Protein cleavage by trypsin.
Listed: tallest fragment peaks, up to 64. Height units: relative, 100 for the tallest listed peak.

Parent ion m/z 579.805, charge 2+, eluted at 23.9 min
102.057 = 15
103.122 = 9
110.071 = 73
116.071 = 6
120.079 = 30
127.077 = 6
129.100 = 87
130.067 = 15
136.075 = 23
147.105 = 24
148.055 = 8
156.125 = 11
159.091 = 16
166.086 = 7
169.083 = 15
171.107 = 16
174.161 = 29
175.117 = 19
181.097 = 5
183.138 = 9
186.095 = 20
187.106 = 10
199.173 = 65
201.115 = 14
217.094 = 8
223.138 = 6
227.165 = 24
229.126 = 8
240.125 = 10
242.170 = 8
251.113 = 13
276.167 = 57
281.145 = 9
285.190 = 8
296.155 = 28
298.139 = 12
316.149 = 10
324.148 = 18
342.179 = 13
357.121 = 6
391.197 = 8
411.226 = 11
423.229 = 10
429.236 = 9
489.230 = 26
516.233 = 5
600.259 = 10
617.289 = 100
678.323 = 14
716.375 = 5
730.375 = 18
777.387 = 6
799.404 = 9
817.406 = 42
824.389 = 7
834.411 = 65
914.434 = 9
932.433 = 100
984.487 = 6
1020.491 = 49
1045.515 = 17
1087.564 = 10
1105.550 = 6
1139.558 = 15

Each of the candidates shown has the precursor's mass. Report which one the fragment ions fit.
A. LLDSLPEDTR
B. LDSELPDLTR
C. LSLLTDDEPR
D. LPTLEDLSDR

Candidate A. Matching the b and y ions to the spectrum gives 10 for A, 5 for B, 4 for C and 3 for D.

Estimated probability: 0.99
Matched peaks:
y1	175.12
y2	276.17
internal LDS-H2O	298.14
internal LDS	316.15
y3	391.20
b4-H2O	411.23
b4	429.24
y5-NH3	600.26
y5	617.29
y6	730.38
y7	817.41
y8	932.43
b9	984.49
y9	1045.52